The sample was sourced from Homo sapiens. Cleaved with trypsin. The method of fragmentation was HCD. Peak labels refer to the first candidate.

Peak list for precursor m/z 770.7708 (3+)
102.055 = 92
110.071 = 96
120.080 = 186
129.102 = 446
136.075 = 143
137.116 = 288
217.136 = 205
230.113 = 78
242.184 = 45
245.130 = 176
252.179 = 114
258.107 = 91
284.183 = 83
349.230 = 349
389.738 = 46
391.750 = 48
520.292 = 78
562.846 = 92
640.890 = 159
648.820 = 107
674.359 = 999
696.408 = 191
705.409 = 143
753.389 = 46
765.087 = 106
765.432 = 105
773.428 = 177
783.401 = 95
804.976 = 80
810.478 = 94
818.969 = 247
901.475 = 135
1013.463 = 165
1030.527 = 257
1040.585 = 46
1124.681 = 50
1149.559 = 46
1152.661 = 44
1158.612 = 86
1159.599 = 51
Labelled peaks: 102.055 is immonium E | 120.080 is immonium F | 230.113 is TQ internal | 242.184 is LK internal | 258.107 is EQ internal | 520.292 is y4 | 640.890 is b11 2+ | 674.359 is y6 | 696.408 is b12-H2O 2+ | 705.409 is b12 2+ | 765.087 is parent-NH3 3+ | 773.428 is y7 | 810.478 is b7 | 818.969 is b14 2+ | 901.475 is y8 | 1030.527 is y9 | 1124.681 is a10 | 1152.661 is b10 | 1158.612 is y10
First choice: ARLKNQVTQLKEQVPGFTPR
Certainty: strong
Modified residues: none
Monoisotopic mass: 2309.2968 Da
Explained intensity: 54%
Bond coverage: 7 of 19
Protein: C-1-tetrahydrofolate synthase, cytoplasmic (MTHFD1, P11586)
Protein positions: 18-37
Organism: Homo sapiens
Neutral mass: 2309.291 Da
Residues whose order the peaks leave open: A1-V7, T8-L10, P15-G16, F17-R20